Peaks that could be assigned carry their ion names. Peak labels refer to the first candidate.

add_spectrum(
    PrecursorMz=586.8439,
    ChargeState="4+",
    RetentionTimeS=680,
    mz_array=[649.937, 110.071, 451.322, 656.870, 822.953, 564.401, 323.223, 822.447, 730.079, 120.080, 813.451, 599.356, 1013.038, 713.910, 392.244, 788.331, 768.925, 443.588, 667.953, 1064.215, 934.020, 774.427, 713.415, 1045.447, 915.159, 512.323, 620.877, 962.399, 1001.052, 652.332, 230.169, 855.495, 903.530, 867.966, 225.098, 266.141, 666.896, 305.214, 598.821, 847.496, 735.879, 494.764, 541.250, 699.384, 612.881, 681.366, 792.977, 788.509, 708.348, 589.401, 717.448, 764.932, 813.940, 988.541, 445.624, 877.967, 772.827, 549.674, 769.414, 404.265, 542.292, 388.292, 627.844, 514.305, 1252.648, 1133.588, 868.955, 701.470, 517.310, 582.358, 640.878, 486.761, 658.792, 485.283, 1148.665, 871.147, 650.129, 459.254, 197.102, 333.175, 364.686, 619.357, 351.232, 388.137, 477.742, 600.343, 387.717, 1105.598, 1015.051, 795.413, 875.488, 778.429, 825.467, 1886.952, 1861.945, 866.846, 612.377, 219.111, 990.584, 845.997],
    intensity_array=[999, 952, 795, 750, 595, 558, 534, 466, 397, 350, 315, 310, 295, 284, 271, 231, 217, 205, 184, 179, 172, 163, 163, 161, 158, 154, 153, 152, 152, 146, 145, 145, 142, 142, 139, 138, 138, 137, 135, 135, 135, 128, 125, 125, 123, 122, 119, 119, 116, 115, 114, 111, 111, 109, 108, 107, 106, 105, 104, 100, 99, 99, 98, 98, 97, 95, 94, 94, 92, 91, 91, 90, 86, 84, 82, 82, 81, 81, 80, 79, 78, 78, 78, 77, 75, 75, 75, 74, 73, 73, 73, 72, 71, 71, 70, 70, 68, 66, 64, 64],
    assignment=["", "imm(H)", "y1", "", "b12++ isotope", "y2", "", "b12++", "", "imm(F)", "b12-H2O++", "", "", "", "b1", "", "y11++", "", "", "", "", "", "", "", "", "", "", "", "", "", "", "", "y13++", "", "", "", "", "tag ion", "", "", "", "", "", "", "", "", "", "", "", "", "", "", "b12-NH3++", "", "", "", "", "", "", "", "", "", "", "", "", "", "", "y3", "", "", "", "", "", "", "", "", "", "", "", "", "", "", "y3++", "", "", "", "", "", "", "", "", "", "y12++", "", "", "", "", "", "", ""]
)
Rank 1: [TMTpro]-SFRILAQITGTEHLK[TMTpro] plus a sodium ion in place of a proton (+21.982 Da), site not determined, 90%
Taxon: Homo sapiens | Measured neutral mass: 2343.346 Da

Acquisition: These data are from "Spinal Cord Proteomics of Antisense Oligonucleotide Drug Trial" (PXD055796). Sampled organism(s): Homo sapiens. Sample conditions: run type: fraction series; material: spinal cord tissue; extract: high-pH reversed-phase peptide fraction; fraction: 55. Proteins were cut into peptides with trypsin. Which instrument and fragmentation? Orbitrap Astral and HCD.